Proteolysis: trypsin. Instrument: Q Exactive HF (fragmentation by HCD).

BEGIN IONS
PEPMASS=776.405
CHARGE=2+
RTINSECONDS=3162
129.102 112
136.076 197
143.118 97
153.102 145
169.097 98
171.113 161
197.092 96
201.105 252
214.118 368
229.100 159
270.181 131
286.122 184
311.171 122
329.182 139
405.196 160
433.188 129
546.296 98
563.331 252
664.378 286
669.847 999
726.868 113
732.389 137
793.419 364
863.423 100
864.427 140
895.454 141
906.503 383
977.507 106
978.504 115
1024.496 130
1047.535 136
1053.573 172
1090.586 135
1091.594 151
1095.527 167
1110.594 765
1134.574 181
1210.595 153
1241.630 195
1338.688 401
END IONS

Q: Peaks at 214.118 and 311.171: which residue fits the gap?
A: The residue mass of proline (P) is 97.053, which matches the gap of 97.053.

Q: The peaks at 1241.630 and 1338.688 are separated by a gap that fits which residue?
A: Gap of 97.058 observed, consistent with residue mass 97.053 for proline (P).

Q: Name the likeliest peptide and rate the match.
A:
  VNPMGFLETPYRK - 99%

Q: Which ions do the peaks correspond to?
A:
* 129.10 = y1-H2O
* 136.08 = immonium Y
* 197.09 = b2-NH3
* 201.11 = int PM-CO
* 214.12 = b2
* 229.10 = int PM
* 286.12 = int PMG
* 311.17 = b3
* 433.19 = int PMGF
* 563.33 = y4
* 664.38 = y5
* 669.85 = y11++
* 726.87 = y12++
* 793.42 = y6
* 906.50 = y7
* 1053.57 = y8
* 1110.59 = y9
* 1241.63 = y10
* 1338.69 = y11

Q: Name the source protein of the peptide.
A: DNA-directed RNA polymerase subunit beta (rpoB, A0ABY0U2M5, Maribacter dokdonensis), residues 541 to 553; number of other genes with the same peptide: 1.

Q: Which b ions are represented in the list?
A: b2 and b3.

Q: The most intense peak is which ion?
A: The signal at m/z 669.847 is annotated y11++: the last 11 residues (PMGFLETPYRK), charge 2+.